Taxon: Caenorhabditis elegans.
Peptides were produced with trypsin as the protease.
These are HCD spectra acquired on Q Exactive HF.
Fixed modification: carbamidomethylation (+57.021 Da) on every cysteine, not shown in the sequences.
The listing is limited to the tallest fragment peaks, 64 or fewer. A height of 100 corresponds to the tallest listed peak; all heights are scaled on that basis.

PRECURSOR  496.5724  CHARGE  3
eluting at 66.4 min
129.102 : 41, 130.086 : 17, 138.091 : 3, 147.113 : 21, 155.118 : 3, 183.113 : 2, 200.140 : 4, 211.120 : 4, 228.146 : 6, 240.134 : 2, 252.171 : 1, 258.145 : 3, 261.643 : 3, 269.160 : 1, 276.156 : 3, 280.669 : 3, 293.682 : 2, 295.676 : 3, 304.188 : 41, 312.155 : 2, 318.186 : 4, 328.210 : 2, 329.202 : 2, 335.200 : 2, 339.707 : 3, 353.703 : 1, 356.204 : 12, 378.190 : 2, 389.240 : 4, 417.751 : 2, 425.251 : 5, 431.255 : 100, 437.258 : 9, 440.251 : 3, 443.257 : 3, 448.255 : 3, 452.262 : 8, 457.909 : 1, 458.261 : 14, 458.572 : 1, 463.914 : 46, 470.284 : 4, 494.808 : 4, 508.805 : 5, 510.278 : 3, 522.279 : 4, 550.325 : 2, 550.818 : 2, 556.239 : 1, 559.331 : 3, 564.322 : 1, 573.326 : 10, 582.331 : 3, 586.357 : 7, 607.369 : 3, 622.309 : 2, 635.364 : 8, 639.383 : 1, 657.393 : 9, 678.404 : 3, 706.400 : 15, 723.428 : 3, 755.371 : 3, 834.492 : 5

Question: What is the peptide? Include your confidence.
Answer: ARQPS(+79.97)IAKS(+79.97)LEK (firm)

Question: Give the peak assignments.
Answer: {"y1-H2O+": 129.102, "y1-NH3+": 130.086, "y1+": 147.113, "int(AK)": 200.140, "b2-NH3+": 211.120, "b2+": 228.146, "y2-H2O+": 258.145, "b5-H3PO4++": 261.643, "y2+": 276.156, "y5-H3PO4++": 293.682, "b6-H3PO4++": 318.186, "a3+": 328.210, "y6-H3PO4++": 329.202, "b7-H3PO4++": 353.703, "b3+": 356.204, "y6++": 378.190, "y3+": 389.240, "b8-H3PO4++": 417.751, "y4-H3PO4+": 458.261, "precursor-H3PO4+++": 463.914, "b5-H3PO4+": 522.279, "y4+": 556.239, "y5-H3PO4+": 586.357, "b11-H3PO4++": 622.309, "b6-H3PO4+": 635.364, "y6-H3PO4+": 657.393, "b7-H3PO4+": 706.400, "y6+": 755.371, "b8-H3PO4+": 834.492}